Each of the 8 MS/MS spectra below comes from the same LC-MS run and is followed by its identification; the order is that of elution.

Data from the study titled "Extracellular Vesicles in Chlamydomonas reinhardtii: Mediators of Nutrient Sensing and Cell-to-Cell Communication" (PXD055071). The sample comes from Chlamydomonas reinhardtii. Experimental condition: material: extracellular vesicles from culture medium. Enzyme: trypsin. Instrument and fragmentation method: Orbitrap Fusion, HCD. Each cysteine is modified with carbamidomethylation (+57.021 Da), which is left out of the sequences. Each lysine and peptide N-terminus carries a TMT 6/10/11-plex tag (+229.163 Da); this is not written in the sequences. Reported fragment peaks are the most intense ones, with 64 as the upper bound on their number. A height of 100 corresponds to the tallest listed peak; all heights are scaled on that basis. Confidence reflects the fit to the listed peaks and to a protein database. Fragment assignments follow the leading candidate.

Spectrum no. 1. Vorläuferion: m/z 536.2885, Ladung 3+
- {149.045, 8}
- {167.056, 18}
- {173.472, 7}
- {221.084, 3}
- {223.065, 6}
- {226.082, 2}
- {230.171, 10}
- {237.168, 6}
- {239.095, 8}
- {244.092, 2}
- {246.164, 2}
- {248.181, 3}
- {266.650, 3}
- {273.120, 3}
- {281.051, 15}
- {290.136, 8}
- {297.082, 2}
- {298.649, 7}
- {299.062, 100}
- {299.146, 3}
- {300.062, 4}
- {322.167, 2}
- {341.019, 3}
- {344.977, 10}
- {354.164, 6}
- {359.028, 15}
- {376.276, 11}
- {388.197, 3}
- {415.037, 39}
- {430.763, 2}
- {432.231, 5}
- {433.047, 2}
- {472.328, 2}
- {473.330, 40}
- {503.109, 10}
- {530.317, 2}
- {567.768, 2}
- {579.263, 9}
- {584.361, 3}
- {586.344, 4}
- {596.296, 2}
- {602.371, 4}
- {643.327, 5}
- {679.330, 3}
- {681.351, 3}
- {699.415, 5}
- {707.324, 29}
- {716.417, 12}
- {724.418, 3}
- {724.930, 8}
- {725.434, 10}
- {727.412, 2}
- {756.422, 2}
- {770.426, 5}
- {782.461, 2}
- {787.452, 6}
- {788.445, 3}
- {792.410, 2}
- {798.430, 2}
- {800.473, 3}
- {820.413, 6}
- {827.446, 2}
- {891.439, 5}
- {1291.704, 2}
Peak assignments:
whole tag 230.17
y2 2+ 237.17
y1 376.28
b2 432.23
y2 473.33
b3 579.26
y3-H2O 584.36
y3 602.37
b4-CH4SO 643.33
a4 679.33
b4 707.32
y4 716.42
y5-NH3 770.43
y5 787.45
a5 792.41
b5 820.41
b6-CH4SO 827.45
b6 891.44
Sequences that fit:
- SDM(+15.99)QLANEPK, 99%

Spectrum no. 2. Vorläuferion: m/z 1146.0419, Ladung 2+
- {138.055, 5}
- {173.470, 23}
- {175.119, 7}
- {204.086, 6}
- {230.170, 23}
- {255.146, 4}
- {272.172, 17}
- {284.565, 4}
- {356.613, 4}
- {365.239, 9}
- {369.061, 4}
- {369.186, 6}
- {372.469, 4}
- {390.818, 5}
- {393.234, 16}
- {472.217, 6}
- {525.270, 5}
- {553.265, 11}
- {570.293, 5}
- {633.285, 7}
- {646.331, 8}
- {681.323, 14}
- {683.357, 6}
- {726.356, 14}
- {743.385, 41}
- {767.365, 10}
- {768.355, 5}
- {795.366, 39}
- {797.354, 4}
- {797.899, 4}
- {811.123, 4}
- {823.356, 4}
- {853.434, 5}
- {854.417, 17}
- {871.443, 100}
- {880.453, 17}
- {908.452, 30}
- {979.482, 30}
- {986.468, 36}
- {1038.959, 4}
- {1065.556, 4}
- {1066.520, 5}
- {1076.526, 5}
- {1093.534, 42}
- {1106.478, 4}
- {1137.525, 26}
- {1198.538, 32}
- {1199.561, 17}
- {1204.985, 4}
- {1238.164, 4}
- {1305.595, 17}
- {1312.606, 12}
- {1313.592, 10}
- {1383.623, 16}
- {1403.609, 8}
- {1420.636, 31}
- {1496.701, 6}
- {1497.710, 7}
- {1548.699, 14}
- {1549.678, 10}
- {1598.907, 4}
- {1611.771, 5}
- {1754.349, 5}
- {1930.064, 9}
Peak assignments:
y1 175.12
whole tag 230.17
y2-NH3 255.15
y2 272.17
a1 365.24
y3-NH3 369.19
b1 393.23
internal PPYN 472.22
a2 525.27
b2 553.27
y5 646.33
b3 681.32
y6-NH3 726.36
y6 743.39
b4 795.37
y7-NH3 854.42
y7 871.44
a5 880.45
b5 908.45
b6 979.48
y8 986.47
b7 1093.53
precursor-NH3 2+ 1137.53
y10 1198.54
b9 1305.60
y11 1312.61
y12 1383.62
b10-NH3 1403.61
b10 1420.64
y13 1496.70
y13 M+1 1497.71
b11 1548.70
Sequences that fit:
- YCQNIANPDDQPPYNPR, 99%

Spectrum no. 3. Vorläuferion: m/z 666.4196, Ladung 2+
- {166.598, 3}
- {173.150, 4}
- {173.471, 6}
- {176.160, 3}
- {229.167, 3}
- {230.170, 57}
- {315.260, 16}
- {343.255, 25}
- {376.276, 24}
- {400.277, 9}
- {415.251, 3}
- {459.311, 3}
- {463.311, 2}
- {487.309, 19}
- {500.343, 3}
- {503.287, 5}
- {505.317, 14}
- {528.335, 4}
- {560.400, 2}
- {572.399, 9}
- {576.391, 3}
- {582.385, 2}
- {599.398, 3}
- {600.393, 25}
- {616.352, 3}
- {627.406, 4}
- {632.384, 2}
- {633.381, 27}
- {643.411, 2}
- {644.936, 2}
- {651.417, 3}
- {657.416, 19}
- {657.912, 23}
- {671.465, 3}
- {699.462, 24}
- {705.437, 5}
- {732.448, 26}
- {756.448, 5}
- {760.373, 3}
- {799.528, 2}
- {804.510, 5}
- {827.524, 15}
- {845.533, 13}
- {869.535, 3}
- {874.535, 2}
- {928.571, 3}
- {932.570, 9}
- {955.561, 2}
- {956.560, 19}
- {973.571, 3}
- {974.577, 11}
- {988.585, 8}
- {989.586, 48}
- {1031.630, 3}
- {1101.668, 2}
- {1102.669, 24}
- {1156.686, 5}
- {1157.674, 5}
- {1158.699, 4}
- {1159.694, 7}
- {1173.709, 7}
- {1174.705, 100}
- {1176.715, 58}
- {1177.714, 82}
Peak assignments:
whole tag 230.17
a1 315.26
b1 343.26
y1 376.28
b2 400.28
a3 459.31
b3 487.31
y2 505.32
a4 572.40
b4-H2O 582.39
b4 600.39
y3-NH3 616.35
y3 633.38
precursor-H2O 2+ 657.42
precursor-NH3 2+ 657.91
a5 671.47
b5 699.46
y4 732.45
a6 799.53
b6 827.52
y5 845.53
a7 928.57
y6 932.57
b7 956.56
y7 989.59
Sequences that fit:
- LGSIVQEK, 99%

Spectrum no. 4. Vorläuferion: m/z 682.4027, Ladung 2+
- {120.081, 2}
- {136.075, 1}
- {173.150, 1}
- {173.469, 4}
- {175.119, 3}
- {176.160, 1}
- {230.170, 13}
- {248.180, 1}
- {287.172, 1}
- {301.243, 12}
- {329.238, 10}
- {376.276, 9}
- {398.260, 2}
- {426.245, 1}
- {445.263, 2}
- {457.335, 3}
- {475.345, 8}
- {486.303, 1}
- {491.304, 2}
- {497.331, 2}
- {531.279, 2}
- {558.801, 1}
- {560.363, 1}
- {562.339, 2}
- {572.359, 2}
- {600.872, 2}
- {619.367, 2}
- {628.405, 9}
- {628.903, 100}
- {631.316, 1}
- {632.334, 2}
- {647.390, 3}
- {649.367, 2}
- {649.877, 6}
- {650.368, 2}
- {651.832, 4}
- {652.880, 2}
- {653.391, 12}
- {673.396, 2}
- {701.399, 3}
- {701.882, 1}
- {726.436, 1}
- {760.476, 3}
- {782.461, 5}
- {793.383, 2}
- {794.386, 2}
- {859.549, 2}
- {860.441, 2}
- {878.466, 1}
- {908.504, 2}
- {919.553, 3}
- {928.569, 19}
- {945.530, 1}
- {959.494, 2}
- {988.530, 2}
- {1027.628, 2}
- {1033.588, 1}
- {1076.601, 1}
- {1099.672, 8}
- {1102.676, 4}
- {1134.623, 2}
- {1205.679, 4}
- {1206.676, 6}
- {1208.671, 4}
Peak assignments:
F immonium 120.08
whole tag 230.17
y1 376.28
b2 445.26
y2 491.30
y3 562.34
precursor-H2O 2+ 673.40
y6 919.55
b7 988.53
y7 1033.59
Sequences that fit:
- TNPFLADK, 90%

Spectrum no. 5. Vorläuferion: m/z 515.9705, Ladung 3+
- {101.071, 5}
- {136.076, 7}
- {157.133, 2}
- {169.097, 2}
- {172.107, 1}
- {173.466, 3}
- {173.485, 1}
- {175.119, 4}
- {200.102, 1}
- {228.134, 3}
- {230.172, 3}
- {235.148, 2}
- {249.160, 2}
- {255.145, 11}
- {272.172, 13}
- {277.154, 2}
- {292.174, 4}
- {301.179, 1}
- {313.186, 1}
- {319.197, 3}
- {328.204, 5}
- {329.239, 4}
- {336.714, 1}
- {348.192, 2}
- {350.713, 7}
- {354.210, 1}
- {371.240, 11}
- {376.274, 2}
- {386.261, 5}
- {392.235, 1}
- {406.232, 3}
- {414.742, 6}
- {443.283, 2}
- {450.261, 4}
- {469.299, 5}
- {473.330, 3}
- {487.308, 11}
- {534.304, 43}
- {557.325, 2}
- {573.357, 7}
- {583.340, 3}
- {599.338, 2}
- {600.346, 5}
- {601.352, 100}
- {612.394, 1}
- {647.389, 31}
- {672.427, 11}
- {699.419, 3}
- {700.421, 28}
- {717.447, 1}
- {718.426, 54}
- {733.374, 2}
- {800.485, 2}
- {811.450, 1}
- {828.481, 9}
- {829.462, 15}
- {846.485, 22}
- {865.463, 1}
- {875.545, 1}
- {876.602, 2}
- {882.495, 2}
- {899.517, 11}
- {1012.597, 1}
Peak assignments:
Q immonium 101.07
Y immonium 136.08
internal QA-CO 172.11
y1 175.12
internal QA 200.10
internal VQ 228.13
whole tag 230.17
internal LY-CO 249.16
y2-NH3 255.15
y2 272.17
internal LY 277.15
internal QAL 313.19
b1 329.24
internal ALY 348.19
y3-NH3 354.21
y3 371.24
b2 386.26
b3-H2O 469.30
b3 487.31
y4 534.30
a4 573.36
b4-H2O 583.34
b4 601.35
y5 647.39
a5 672.43
b5 700.42
y6 718.43
a6 800.49
b6-NH3 811.45
b6 828.48
y7-NH3 829.46
y7 846.49
b7-NH3 882.50
b7 899.52
b8 1012.60
Sequences that fit:
- VGTNVQALYVPR, 99%

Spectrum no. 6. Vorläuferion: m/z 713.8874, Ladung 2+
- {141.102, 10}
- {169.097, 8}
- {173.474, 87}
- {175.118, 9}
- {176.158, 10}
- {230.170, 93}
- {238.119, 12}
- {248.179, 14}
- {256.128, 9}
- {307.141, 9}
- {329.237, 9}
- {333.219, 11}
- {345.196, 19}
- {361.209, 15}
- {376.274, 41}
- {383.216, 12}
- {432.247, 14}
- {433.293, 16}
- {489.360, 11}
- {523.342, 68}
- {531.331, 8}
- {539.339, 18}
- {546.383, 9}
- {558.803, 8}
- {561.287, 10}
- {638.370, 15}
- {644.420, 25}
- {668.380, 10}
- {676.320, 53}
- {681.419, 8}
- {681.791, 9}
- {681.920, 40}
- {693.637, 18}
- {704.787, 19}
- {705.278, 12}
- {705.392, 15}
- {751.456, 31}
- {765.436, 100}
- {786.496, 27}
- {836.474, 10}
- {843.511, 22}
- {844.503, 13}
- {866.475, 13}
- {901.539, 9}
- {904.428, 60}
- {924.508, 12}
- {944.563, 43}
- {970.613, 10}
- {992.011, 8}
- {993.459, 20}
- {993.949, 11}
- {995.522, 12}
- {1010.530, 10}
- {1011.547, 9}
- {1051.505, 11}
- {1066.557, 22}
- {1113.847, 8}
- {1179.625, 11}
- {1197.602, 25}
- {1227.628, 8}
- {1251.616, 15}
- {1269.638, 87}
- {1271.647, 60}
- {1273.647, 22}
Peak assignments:
whole tag 230.17
a1 333.22
b1 361.21
y1 376.27
b2 432.25
y2 523.34
b3 561.29
y3 638.37
b4 676.32
y4 751.46
y5 866.48
b6 904.43
y6 995.52
b7 1051.51
y7 1066.56
Sequences that fit:
- MAEDIDFK, 99%

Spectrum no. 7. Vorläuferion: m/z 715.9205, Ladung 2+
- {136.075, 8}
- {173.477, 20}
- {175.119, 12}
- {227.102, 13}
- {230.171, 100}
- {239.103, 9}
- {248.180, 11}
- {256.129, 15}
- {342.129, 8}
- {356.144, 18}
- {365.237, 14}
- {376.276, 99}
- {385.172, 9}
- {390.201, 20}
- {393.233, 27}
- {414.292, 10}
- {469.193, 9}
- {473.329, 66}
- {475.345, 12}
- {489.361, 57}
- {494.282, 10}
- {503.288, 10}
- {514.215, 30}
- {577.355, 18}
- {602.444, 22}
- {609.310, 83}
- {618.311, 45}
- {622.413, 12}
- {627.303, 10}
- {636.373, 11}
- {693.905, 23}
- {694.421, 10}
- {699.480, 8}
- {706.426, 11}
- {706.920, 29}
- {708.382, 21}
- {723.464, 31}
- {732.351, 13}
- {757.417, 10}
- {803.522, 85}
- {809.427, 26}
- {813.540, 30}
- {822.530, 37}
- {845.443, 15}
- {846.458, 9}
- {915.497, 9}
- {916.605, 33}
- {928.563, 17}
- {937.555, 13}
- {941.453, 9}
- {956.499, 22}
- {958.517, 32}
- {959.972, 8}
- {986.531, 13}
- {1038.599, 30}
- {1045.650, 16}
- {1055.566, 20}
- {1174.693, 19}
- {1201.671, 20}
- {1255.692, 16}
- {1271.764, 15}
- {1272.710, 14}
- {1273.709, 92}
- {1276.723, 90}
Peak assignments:
Y immonium 136.08
whole tag 230.17
a1 365.24
y1 376.28
b1 393.23
y2 475.35
b2 494.28
b3 609.31
y3 622.41
y4-NH3 706.43
precursor-H2O 2+ 706.92
b4 708.38
y4 723.46
b5 809.43
y5 822.53
y6 937.56
b6 956.50
y7 1038.60
b7 1055.57
Sequences that fit:
- YTDVTFVK, 99%
Looks chimeric with: CIDNLLPK (2+), giving y2 473.33, b2 503.29, b3 618.31, b4 732.35, y5 813.54, b5 845.44, y6 928.56

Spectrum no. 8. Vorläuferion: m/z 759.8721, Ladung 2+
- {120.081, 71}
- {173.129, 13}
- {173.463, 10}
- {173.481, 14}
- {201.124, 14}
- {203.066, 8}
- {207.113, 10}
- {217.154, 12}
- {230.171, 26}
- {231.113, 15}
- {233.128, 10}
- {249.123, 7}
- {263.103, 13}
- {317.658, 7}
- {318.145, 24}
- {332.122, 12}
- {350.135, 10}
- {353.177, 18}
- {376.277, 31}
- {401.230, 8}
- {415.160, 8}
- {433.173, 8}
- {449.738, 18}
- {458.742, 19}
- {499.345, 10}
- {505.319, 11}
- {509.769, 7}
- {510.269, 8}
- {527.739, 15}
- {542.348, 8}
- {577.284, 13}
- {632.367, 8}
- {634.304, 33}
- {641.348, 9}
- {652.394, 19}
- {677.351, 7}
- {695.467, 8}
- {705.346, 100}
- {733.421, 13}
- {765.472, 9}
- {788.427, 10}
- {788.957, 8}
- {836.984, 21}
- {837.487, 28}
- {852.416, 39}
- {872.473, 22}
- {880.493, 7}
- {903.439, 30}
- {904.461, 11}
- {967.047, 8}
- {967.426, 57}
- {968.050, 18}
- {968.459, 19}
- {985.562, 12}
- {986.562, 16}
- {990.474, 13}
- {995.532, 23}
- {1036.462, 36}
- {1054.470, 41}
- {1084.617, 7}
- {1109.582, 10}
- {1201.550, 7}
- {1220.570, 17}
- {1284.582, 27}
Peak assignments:
F immonium 120.08
y2 217.15
whole tag 230.17
internal FDS-H2O 332.12
internal FDS 350.14
b3 577.28
b4 634.30
b5-CH4SO 641.35
a5 677.35
b5 705.35
b6 852.42
b7-CH4SO 903.44
b7 967.43
b8-CH4SO 990.47
b8-H2O 1036.46
b8 1054.47
b9 1201.55
b10-H2O 1284.58
Sequences that fit:
- EAM(+15.99)GAFDSFTVV, 99%